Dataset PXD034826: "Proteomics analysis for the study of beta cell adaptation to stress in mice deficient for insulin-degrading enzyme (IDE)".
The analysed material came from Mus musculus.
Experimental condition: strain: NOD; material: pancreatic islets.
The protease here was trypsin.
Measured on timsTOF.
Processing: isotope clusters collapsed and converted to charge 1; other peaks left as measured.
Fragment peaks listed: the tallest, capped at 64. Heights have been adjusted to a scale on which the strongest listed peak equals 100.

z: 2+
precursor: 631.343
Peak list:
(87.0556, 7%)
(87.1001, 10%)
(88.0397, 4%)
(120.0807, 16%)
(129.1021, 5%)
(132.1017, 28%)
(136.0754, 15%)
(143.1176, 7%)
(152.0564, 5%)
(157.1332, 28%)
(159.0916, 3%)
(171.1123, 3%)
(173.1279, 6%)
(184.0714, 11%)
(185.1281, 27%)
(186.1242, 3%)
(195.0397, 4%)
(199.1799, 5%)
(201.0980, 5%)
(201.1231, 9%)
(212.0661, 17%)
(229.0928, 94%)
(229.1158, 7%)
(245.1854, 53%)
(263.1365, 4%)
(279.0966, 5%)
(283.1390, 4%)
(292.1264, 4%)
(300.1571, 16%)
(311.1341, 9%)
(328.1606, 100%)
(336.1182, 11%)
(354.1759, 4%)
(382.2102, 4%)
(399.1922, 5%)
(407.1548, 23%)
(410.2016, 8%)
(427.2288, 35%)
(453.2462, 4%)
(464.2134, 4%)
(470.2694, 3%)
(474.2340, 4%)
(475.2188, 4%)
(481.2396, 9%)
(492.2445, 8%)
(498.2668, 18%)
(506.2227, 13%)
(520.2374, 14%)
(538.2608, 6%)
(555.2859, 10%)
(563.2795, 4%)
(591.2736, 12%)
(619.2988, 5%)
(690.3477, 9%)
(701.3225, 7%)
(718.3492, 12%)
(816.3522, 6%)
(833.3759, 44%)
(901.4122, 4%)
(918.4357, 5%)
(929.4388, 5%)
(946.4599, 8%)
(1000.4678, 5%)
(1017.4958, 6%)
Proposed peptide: NNVVAGYDIALL
P(correct): 99%
Modified residues: none | Elemental formula: C57H92N14O18 | Calculated mass: 1260.6714 Da | Organism: Mus musculus | Neutral mass: 1260.671 Da | Stretches of unproven order: none
Explained peaks: 87.0556 a1 | 88.0397 imm. D | 132.1017 y1 | 136.0754 imm. Y | 143.1176 VA-CO internal | 157.1332 IA-CO internal | 171.1123 VA internal | 185.1281 IA internal | 201.0980 a2 | 201.1231 DI-CO internal | 212.0661 b2-NH3 | 229.0928 b2 | 229.1158 DI internal | 245.1854 y2 | 279.0966 YD internal | 292.1264 AGY internal | 300.1571 DIA internal | 311.1341 b3-NH3 | 328.1606 b3 | 336.1182 GYD internal | 407.1548 AGYD internal | 410.2016 b4-NH3 | 427.2288 b4 | 470.2694 a5 | 481.2396 b5-NH3 | 498.2668 b5 | 538.2608 b6-NH3 | 555.2859 b6 | 701.3225 b7-NH3 | 718.3492 b7 | 816.3522 b8-NH3 | 833.3759 b8 | 929.4388 b9-NH3 | 946.4599 b9 | 1000.4678 b10-NH3 | 1017.4958 b10